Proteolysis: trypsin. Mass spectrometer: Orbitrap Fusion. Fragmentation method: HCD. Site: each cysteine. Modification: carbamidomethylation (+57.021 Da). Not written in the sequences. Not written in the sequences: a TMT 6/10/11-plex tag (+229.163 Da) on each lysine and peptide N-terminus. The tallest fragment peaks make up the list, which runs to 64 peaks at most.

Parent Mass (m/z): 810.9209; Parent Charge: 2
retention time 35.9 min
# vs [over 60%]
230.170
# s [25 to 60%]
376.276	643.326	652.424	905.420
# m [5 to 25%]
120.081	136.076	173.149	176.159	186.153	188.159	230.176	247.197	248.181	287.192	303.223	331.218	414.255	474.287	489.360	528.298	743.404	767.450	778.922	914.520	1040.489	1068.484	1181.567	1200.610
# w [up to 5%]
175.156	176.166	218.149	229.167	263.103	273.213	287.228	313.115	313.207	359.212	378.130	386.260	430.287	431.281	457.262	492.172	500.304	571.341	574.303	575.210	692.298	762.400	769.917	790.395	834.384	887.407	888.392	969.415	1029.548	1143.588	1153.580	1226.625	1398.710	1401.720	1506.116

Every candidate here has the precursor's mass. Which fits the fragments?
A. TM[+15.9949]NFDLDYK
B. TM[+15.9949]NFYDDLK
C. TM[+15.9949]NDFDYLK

Result: C, TM[+15.9949]NDFDYLK. Matched b and y ions by option: 5 for A, 5 for B and 9 for C.

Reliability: confident, 99%
Ions assigned: [(120.081, "F immonium"), (136.076, "Y immonium"), (230.170, "cleaved tag"), (303.223, "a1"), (331.218, "b1"), (376.276, "y1"), (378.130, "internal DFD"), (414.255, "b2-CH4SO"), (489.360, "y2"), (492.172, "internal NDFD"), (528.298, "b3-CH4SO"), (643.326, "b4-CH4SO"), (652.424, "y3"), (767.450, "y4"), (778.922, "parent-CH4SO^2"), (790.395, "b5-CH4SO"), (905.420, "b6-CH4SO"), (914.520, "y5"), (969.415, "b6"), (1029.548, "y6"), (1068.484, "b7-CH4SO"), (1143.588, "y7"), (1181.567, "b8-CH4SO"), (1226.625, "y8-CH4SO")]